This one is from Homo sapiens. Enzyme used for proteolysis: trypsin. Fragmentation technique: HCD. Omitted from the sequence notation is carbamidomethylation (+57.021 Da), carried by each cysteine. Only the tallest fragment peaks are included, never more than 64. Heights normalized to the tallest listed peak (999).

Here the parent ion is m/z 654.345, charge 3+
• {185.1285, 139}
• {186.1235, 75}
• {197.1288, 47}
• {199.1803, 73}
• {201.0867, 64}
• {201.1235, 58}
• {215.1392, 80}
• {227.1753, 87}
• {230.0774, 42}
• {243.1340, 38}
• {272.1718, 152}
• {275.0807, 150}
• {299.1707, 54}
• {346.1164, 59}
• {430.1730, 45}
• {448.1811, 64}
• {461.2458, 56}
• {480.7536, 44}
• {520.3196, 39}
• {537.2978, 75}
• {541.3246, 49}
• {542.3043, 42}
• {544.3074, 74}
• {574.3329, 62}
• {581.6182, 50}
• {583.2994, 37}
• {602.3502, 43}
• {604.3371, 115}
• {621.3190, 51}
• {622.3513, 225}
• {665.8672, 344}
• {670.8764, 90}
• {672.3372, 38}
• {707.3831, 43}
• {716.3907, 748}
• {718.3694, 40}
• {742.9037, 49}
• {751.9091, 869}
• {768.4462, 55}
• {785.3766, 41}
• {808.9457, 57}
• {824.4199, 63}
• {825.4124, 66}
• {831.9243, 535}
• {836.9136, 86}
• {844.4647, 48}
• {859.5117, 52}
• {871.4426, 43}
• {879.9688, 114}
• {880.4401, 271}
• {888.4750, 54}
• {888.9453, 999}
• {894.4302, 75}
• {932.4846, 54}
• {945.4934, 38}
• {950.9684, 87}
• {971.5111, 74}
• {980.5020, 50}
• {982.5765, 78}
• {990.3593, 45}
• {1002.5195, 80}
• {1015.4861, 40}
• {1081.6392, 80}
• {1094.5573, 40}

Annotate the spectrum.
604.3371 y4, 544.3074 y9 2+, 622.3513 y11 2+, 665.8672 y12 2+, 716.3907 y13 2+, 751.9091 y14 2+, 831.9243 y15 2+, 888.9453 y16 2+, 945.4934 y17 2+, 185.1285 b2, 299.1707 b3, 971.5111 y8-NH3, 707.3831 y13-H2O 2+, 742.9037 y14-H2O 2+, 880.4401 y16-NH3 2+, 275.0807 internal-NC, 346.1164 internal-NCA

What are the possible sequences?
AINCATSGVVGLVN[+0.9840]CLRR - 99%

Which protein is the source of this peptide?
Fatty acid synthase (FASN, P49327), residues 1445 to 1462.

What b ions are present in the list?
b2 and b3.

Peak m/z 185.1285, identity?
m/z 185.1285 represents b2, namely the first 2 residues (AI), charge 1+.